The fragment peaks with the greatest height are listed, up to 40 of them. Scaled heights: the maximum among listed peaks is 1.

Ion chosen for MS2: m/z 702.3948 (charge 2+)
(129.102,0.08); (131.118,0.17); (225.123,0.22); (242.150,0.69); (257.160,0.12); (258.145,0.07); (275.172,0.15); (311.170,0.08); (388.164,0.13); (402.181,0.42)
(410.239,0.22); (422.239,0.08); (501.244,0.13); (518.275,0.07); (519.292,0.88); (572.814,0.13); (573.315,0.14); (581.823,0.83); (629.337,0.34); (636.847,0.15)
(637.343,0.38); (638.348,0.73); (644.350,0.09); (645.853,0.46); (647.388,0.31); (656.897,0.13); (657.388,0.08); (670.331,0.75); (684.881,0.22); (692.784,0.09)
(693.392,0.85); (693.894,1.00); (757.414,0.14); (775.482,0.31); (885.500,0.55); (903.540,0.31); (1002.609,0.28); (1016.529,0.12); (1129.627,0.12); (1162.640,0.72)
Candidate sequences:
  IQC(cam)VQKKPFQK: confident
Mods: carbamidomethylation on C3; Calculated mass: 1402.7755 Da; Error: -0.3 ppm; Intensity explained: 75%; Backbone bonds with an ion: 10 of 10; Neutral mass: 1402.775 Da; Residues the ladder does not order: none
Fragment ions:
(129.102,0.08) = y1-H2O; (131.118,0.17) = unknown; (225.123,0.22) = b2-NH3; (242.150,0.69) = b2; (257.160,0.12) = y2-H2O; (258.145,0.07) = y2-NH3; (275.172,0.15) = y2; (311.170,0.08) = unknown; (388.164,0.13) = internal-QC(cam)V; (402.181,0.42) = b3
(410.239,0.22) = unknown; (422.239,0.08) = y3; (501.244,0.13) = b4; (518.275,0.07) = unknown; (519.292,0.88) = y4; (572.814,0.13) = unknown; (573.315,0.14) = y9-NH3²⁺; (581.823,0.83) = y9²⁺; (629.337,0.34) = b10²⁺; (636.847,0.15) = unknown
(637.343,0.38) = y10-NH3²⁺; (638.348,0.73) = unknown; (644.350,0.09) = unknown; (645.853,0.46) = y10²⁺; (647.388,0.31) = y5; (656.897,0.13) = unknown; (657.388,0.08) = unknown; (670.331,0.75) = unknown; (684.881,0.22) = unknown; (692.784,0.09) = unknown
(693.392,0.85) = p-H2O²⁺; (693.894,1.00) = p-H2O²⁺ 13C; (757.414,0.14) = unknown; (775.482,0.31) = y6; (885.500,0.55) = b7; (903.540,0.31) = y7; (1002.609,0.28) = y8; (1016.529,0.12) = unknown; (1129.627,0.12) = b9; (1162.640,0.72) = y9

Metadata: The fragmentation method was HCD. The peptides are synthetic standards.